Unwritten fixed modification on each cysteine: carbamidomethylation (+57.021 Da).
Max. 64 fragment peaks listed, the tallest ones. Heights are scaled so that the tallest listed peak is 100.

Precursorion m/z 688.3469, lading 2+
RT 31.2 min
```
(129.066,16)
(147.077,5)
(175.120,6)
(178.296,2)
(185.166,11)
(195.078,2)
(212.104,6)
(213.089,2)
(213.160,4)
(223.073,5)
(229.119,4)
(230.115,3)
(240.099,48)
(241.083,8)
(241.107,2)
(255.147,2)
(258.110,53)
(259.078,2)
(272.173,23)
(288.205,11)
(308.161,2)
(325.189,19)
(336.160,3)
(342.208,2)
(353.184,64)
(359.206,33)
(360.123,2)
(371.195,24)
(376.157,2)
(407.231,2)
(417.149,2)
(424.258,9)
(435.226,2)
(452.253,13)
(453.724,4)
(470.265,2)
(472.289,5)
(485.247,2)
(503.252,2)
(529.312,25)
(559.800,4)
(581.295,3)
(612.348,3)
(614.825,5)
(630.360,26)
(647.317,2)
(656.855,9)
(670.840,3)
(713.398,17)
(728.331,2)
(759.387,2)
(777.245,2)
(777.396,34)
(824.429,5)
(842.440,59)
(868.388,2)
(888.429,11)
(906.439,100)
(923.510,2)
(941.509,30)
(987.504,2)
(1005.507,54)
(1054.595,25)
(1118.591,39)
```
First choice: EQLVEM[Oxidation]TGLSPR
How sure: confident
Close rivals: none in contention
Chemical formula: C57H98N16O21S | Precursor error: -1.5 ppm | Intensity explained: 86% | Bonds covered: 10 of 11 | Precursor neutral mass: 1374.679 Da | Order not fixed by the main ion series: E1-Q2
Peak assignments: y1 175.120; y2 272.173; y3 359.206; y4 472.289; y5 529.312; y6 630.360; y7 777.396; y8 906.439; y8^2 453.724; y9 1005.507; y10 1118.591; y10^2 559.800; b2 258.110; b3 371.195; b4 470.265; y2-17 255.147; y6-18 612.348; y7-64 713.398; y7-18 759.387; y8-64 842.440; y8-18 888.429; y9-64 941.509; y9-18 987.504; y10-64 1054.595; y11-18^2 614.825; b2-18 240.099; b2-17 241.083; b3-18 353.184; b4-18 452.253; b5-18 581.295; b6-18 728.331; a2 230.115; int LV-28 185.166; int LV 213.160; int VE 229.119; int VEM[Oxidation] 376.157

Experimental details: The sample comes from Homo sapiens. Conditions of this sample: strain: RPMI8226; material: myeloma cell line immunoprecipitate; genotype: transfected with HA-EZH2 plasmid; treatment: anti-HA immunoprecipitation (bait HA-EZH2); extract: anti-HA immunoprecipitate, SDS-PAGE gel band, trypsin digest. Proteolysis was carried out with trypsin. These are HCD spectra acquired on LTQ Orbitrap.